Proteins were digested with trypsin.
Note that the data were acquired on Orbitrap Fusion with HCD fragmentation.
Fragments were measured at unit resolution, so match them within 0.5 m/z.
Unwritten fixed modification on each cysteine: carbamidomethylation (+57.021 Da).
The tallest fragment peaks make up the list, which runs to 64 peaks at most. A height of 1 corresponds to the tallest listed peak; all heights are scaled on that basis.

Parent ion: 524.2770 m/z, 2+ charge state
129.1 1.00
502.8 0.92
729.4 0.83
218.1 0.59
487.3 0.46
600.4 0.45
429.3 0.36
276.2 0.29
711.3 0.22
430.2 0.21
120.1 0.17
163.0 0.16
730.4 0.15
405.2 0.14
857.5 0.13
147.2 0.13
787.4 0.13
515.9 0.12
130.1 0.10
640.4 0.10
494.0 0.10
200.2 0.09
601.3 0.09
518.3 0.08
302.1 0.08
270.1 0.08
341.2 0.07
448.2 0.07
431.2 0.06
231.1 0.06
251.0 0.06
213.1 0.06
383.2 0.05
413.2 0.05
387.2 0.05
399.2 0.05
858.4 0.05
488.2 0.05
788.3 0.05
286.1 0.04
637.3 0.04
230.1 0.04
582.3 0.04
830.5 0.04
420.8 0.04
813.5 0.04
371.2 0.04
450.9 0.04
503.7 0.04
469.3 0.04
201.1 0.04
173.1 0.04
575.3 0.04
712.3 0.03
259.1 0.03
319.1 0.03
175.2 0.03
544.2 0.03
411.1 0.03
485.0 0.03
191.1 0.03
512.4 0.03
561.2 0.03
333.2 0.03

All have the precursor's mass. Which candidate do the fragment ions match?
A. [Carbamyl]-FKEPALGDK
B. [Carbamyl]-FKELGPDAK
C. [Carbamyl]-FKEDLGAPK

The answer is B.

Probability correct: 85%
Assigned peaks:
129.1  y1-H2O
729.4  y7
218.1  y2
487.3  y5
600.4  y6
429.3  y8++
711.3  y7-H2O
430.2  y4 or b3-H2O
120.1  imm F
163.0  a1
730.4  y7 isotope
857.5  y8
147.2  y1
200.2  y2-H2O
302.1  b2-NH3
448.2  b3
413.2  y4-NH3
858.4  y8 isotope
488.2  y5 isotope
582.3  y6-H2O
830.5  b7
813.5  b7-NH3
469.3  y5-H2O
319.1  b2
544.2  b4-NH3
191.1  b1
561.2  b4
333.2  y3